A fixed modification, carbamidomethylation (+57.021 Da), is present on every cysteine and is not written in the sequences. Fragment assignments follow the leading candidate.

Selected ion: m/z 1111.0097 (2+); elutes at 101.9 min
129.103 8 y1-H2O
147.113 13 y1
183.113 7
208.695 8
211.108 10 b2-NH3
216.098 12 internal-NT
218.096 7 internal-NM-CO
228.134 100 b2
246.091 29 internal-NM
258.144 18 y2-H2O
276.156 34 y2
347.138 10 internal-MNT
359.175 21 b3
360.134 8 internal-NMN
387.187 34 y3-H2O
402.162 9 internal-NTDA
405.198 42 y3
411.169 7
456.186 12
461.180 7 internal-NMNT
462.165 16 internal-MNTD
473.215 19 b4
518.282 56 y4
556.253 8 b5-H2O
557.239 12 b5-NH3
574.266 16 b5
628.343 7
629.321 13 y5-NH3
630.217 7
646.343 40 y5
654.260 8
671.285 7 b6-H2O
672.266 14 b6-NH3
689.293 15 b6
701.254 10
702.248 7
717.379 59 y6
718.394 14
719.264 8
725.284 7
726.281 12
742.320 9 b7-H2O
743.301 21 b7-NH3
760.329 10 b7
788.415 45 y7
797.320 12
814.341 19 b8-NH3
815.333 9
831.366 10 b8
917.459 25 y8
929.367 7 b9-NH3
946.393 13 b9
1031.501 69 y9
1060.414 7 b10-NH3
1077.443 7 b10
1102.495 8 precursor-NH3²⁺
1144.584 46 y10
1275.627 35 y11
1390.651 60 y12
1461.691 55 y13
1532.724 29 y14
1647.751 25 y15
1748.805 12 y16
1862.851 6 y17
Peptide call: LNMNTDAADMLNEAAQLEEK (99%)
Modified residues: none | Backbone bonds with an ion: 18 of 19 | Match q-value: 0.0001 | Precursor neutral mass: 2220.005 Da

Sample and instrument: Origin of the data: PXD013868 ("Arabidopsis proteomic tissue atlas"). The sample material stems from Arabidopsis thaliana. For digestion, trypsin was used. Fragmentation by HCD; spectra measured on Q Exactive HF.